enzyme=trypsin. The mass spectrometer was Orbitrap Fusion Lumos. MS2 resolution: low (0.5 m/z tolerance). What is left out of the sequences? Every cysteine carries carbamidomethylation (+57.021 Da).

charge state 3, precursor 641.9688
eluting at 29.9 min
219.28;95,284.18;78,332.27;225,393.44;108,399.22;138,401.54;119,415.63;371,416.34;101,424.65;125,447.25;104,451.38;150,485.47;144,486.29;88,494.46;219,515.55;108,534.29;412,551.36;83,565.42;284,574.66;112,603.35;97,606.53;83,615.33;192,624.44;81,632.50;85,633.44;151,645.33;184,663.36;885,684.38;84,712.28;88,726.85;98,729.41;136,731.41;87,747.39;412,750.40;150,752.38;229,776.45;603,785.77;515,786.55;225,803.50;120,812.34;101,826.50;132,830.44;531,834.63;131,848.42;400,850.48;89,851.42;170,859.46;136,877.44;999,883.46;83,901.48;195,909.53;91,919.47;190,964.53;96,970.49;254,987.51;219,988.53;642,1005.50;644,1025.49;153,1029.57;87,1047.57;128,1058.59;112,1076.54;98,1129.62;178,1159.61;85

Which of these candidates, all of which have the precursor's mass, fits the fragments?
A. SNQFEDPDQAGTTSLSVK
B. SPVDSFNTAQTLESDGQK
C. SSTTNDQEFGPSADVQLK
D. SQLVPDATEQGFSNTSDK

Chosen: B (SPVDSFNTAQTLESDGQK).

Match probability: 0.99
Matched peaks: y8 at 877.44, y6 at 663.36, y9 at 1005.50, y9-NH3 at 988.53, y7 at 776.45, b8-H2O at 830.44, b7 at 747.39, y5 at 534.29, b8 at 848.42, y3 at 332.27, b9-H2O at 901.48, b6-H2O at 615.33, b9 at 919.47, y6-H2O at 645.33, b6 at 633.44, b9-H2O 2+ at 451.38, b4 at 399.22, y8-H2O at 859.46, b7-H2O at 729.41, b10 at 1047.57, y10-H2O at 1058.59, y4 at 447.25, y10 at 1076.54, y11-H2O at 1159.61, b3 at 284.18